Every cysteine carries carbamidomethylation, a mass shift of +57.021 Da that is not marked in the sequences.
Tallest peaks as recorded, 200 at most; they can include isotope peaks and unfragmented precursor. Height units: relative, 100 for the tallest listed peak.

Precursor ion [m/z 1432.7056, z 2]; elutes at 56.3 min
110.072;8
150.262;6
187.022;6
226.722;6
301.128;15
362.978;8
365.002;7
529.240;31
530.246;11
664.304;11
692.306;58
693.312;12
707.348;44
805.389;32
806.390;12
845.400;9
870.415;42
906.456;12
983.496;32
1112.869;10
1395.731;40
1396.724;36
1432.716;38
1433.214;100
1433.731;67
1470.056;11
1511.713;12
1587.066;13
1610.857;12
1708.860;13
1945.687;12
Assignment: DLYHYITSYVVDGEIIIYGPAYSGR
Confidence: very likely
Not ruled out: nothing close
Mods: none
Calculated monoisotopic mass: 2863.4069 Da
Error: -3.6 ppm
Explained intensity: 70%
Bonds covered: 7 of 24
Protein: Pregnancy-specific beta-1-glycoprotein 1 (PSG1, P11464)
Taxon: Homo sapiens
Precursor neutral mass: 2863.397 Da
Assigned peaks:
- Imm-H, 110.072
- internal YH, 301.128
- b4, 529.240
- b4 iso1, 530.246
- b5, 692.306
- b5 iso1, 693.312
- y7, 707.348
- b6, 805.389
- b6 iso1, 806.390
- y8, 870.415
- y9, 983.496
- y13, 1395.731
- y13 iso1, 1396.724
- parent^2+, 1432.716
- parent^2+ iso1, 1433.214

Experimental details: Organism(s): Homo sapiens. Proteins were digested with trypsin. Fragmentation used: HCD.